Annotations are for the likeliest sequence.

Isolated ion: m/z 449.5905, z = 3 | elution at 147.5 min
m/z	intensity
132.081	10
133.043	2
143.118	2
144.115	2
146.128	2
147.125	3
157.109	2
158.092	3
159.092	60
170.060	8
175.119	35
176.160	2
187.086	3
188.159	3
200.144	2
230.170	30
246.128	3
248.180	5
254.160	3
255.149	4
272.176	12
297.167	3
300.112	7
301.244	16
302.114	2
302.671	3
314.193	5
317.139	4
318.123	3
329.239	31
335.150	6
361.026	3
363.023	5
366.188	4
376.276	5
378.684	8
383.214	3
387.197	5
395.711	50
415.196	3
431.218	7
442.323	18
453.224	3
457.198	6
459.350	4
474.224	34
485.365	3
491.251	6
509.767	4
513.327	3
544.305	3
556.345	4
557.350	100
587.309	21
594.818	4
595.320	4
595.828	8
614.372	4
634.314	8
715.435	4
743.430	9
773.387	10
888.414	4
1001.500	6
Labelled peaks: 175.119 (y1 +R); 491.251 (y3 +C(cam)R); 246.128 (y3++); 302.671 (y4++ +I); 395.711 (y5++ +W); 453.224 (y6++ +D); 509.767 (y7++ +L); 329.239 (b1 +(tmt)-V); 442.323 (b2 +L); 557.350 (b3 +D); 743.430 (b4 +W); 157.109 (y1-H2O); 158.092 (y1-NH3); 314.193 (y2-NH3); 474.224 (y3-NH3); 587.309 (y4-NH3); 773.387 (y5-NH3); 387.197 (y5-NH3++); 888.414 (y6-NH3); 1001.500 (y7-NH3); 301.244 (a1); 715.435 (a4); 302.114 (DW internal); 317.139 (C(cam)R internal); 415.196 (LDW internal); 133.043 (C(cam) immonium); 159.092 (W immonium); 230.170 (cleaved tag)
Best candidate: (tmt)-VLDWIC(cam)RR
ID confidence: high
Modifications: a TMT 6/10/11-plex tag on the N-terminus and carbamidomethylation on C6
Elemental formula: C57[13C]4H100N17[15N]O14S
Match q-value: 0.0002
Precursor neutral mass: 1345.750 Da
Residues whose order the peaks leave open: C6-R7

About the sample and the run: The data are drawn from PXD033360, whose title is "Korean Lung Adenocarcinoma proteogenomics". The sample analysed here came from Homo sapiens. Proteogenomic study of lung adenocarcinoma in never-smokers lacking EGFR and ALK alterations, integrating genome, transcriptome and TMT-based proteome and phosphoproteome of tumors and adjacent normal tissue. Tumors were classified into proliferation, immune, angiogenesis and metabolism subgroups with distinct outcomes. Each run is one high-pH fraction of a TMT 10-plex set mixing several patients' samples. Sample details: material: lung tissue; clinical group: never-smoker lung adenocarcinoma without EGFR or ALK alteration; extract: tryptic peptides, high-pH reversed-phase fraction, global proteome; fraction: 1. Proteins were proteolysed with trypsin. Instrument: Q Exactive, HCD.